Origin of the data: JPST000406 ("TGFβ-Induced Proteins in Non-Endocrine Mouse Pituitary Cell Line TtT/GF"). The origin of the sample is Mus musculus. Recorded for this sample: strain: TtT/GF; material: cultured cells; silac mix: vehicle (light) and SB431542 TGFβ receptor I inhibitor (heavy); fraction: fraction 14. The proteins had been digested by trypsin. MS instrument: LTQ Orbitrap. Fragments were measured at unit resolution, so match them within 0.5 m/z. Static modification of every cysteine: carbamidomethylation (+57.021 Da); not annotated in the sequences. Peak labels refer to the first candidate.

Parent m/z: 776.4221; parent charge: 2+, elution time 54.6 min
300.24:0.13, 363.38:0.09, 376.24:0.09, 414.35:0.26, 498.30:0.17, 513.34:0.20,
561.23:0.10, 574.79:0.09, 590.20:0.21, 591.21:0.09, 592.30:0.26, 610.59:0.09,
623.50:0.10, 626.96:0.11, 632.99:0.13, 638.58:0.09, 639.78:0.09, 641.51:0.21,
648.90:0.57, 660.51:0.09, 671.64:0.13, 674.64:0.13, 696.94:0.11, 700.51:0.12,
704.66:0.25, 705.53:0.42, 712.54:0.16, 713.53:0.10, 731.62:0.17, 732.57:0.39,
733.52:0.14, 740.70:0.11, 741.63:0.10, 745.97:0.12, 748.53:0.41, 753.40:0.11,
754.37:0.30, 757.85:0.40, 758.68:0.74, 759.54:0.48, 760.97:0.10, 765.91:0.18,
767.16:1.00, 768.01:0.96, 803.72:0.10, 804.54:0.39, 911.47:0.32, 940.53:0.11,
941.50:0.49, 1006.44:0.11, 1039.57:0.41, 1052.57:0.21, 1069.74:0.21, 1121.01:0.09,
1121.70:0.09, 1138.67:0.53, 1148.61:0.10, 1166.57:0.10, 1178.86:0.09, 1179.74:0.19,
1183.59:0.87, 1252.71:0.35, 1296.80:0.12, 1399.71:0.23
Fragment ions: 300.24 = y2, 414.35 = y3, 513.34 = y4, 641.51 = y5, 804.54 = y6, 941.50 = y7, 1069.74 = y8, 1183.59 = y9, 592.30 = y9^2, 1296.80 = y10, 648.90 = y10^2, 705.53 = y11^2, 748.53 = b7, 911.47 = b8, 1039.57 = b9, 1138.67 = b10, 1252.71 = b11, 1399.71 = b12, 623.50 = y5-H2O, 1052.57 = y8-NH3, 1166.57 = y9-NH3, 1121.70 = b10-NH3, 767.16 = p-H2O^2
Sequence: AALLNQHYQVNFK(+6)
Match confidence: 99%
PTMs: a heavy SILAC label on K13
Theoretical neutral mass: 1550.8301 Da
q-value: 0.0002
Protein: Bifunctional glutamate/proline--tRNA ligase (Eprs1, Q8CGC7)
Neutral mass: 1550.830 Da